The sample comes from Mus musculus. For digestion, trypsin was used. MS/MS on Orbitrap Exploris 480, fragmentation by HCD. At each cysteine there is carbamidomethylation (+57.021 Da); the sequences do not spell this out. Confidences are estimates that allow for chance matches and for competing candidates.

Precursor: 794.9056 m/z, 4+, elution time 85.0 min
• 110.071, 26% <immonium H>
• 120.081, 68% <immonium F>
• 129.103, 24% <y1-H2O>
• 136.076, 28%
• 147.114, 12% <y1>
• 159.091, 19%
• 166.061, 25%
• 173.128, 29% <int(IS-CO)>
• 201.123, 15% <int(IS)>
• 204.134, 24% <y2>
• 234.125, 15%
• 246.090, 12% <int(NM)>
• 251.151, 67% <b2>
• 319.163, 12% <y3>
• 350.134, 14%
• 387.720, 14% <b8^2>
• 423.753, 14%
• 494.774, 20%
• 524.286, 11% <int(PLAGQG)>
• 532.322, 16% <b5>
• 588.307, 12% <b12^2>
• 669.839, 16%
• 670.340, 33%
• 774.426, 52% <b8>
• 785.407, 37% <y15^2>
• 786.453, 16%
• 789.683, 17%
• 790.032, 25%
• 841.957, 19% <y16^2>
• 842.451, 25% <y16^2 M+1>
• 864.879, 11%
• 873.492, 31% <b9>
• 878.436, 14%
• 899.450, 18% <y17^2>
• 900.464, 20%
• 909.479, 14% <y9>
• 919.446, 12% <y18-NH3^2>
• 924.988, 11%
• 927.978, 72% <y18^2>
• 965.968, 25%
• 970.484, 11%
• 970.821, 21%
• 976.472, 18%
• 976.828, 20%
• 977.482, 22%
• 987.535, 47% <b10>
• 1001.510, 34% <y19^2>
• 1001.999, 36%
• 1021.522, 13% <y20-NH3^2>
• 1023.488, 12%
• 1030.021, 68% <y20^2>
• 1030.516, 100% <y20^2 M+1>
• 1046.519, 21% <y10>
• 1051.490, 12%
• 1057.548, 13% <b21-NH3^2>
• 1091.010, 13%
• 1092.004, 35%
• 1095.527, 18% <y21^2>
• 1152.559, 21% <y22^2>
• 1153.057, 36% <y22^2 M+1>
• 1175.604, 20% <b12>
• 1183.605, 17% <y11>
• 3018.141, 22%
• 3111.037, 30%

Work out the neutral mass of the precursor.
That works out to 3175.593 Da: (m/z − 1.00728) × 4.

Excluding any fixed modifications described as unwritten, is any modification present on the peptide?
Yes, list deamidation on N29.

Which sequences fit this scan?
IHPLAGQGVNMGFGDISSLVHHLSTAAFN[Deamidated]GK
How sure: very strong, 98%
Next best: none close